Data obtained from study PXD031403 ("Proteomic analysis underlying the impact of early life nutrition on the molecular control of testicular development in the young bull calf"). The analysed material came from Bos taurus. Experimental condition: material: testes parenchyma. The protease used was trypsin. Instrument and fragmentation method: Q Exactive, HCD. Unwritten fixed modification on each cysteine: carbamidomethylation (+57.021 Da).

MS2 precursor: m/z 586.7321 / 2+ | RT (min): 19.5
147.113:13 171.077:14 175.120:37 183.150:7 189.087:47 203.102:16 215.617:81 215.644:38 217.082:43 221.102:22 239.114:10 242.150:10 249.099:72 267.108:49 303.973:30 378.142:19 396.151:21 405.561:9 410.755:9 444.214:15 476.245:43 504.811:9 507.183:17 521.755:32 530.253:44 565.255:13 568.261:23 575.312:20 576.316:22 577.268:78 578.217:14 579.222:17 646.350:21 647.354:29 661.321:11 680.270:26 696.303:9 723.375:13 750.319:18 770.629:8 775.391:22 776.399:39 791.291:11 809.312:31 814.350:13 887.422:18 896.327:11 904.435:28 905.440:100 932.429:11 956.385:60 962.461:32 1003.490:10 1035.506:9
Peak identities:
ion	m/z
y1	147.11
y5	565.26
y6	680.27
y7	809.31
y8	956.39
b2	217.08
y7-H2O	791.29
y7-H2O^2	396.15
a2	189.09
p-NH3^2	578.22
Sequences that fit:
* SEFEDDSSEK, 99%
Mods: none
Elemental formula: C47H69N11O24
Theoretical neutral mass: 1171.4517 Da
Bonds covered: 5 of 9
Protein match: 17S U2 SnRNP complex component HTATSF1 (HTATSF1, A0A3Q1ML81)
Protein positions: 617-626
Organism: Bos taurus